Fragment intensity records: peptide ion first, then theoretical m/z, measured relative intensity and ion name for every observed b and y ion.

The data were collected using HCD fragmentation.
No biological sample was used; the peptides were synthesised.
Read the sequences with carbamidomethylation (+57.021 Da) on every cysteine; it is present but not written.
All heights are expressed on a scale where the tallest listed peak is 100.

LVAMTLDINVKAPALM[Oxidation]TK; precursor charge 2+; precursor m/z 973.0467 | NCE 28
'147.113','21' (y1)
'213.160','26' (b2)
'284.197','56' (b3)
'395.196','34' (y3)
'676.370','92' (y6)
'744.396','48' (b7)
'747.407','52' (y7)
'765.932','41' (y14++)
'831.452','40' (y15++)
'857.480','25' (b8)
'866.970','92' (y16++)
'875.502','60' (y8)
'916.505','25' (y17++)
'974.570','30' (y9)
'1070.591','34' (b10)
'1088.613','100' (y10)
'1201.697','53' (y11)
'1269.724','54' (b12)
'1316.724','80' (y12)
'1429.808','21' (y13)
'1530.856','25' (y14)

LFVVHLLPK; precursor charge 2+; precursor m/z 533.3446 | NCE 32
'147.113','12' (y1)
'244.166','76' (y2)
'261.160','100' (b2)
'298.681','1' (b5++)
'304.200','12' (y5++)
'353.734','13' (y6++)
'355.223','1' (b6++)
'357.250','19' (y3)
'360.228','23' (b3)
'403.268','32' (y7++)
'411.765','1' (b7++)
'459.297','2' (b4)
'460.292','1' (b8++)
'470.334','13' (y4)
'476.803','39' (y8++)
'596.355','20' (b5)
'607.393','39' (y5)
'706.461','55' (y6)
'709.440','36' (b6)
'805.529','64' (y7)
'822.524','17' (b7)
'919.576','1' (b8)
'952.598','16' (y8)

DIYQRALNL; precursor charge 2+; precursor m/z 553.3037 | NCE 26
'132.102','8' (y1)
'229.118','44' (b2)
'246.145','29' (y2)
'338.674','1' (b5++)
'359.229','3' (y3)
'374.193','8' (b6++)
'392.182','4' (b3)
'430.735','7' (b7++)
'439.248','25' (y7++)
'487.756','4' (b8++)
'495.790','1' (y8++)
'520.240','1' (b4)
'586.367','18' (y5)
'676.341','8' (b5)
'714.426','32' (y6)
'747.378','31' (b6)
'860.462','68' (b7)
'877.489','100' (y7)
'974.505','18' (b8)

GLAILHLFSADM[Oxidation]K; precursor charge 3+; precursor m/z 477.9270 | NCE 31
'147.113','41' (y1)
'171.113','86' (b2)
'242.150','35' (b3)
'294.148','75' (y2)
'482.731','92' (y8++)
'539.273','73' (y9++)
'567.244','19' (y5)
'595.816','28' (y10++)
'631.334','100' (y11++)
'714.313','53' (y6)
'827.397','51' (y7)
'964.456','26' (y8)

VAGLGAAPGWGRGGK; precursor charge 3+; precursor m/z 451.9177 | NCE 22
'171.113','19' (b2)
'228.134','10' (b3)
'341.218','3' (b4)
'398.240','1' (b5)
'407.720','13' (y8++)
'443.238','5' (y9++)
'469.277','1' (b6)
'474.278','1' (y5)
'478.757','4' (y10++)
'507.267','49' (y11++)
'563.809','8' (y12++)
'592.320','100' (y13++)
'627.839','50' (y14++)
'660.358','1' (y6)
'717.379','1' (y7)
'814.432','15' (y8)
'885.469','2' (y9)
'1013.528','1' (y11)

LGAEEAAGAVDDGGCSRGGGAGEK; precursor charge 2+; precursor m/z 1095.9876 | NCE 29
'242.150','10' (b3)
'333.177','12' (y3)
'371.193','13' (b4)
'461.235','10' (y5)
'500.235','12' (b5)
'571.272','15' (b6)
'642.309','32' (b7)
'699.331','23' (b8)
'770.368','27' (b9)
'775.337','11' (y17++)
'810.855','14' (y18++)
'846.374','28' (y19++)
'869.436','22' (b10)
'910.895','30' (y20++)
'975.416','14' (y21++)
'984.463','12' (b11)
'1010.935','23' (y22++)
'1039.446','17' (y23++)
'1092.485','100' (y12)
'1099.490','37' (b12)
'1207.512','53' (y13)
'1322.539','59' (y14)
'1421.607','41' (y15)
'1492.645','11' (y16)
'1549.666','64' (y17)
'1620.703','32' (y18)
'1691.740','13' (y19)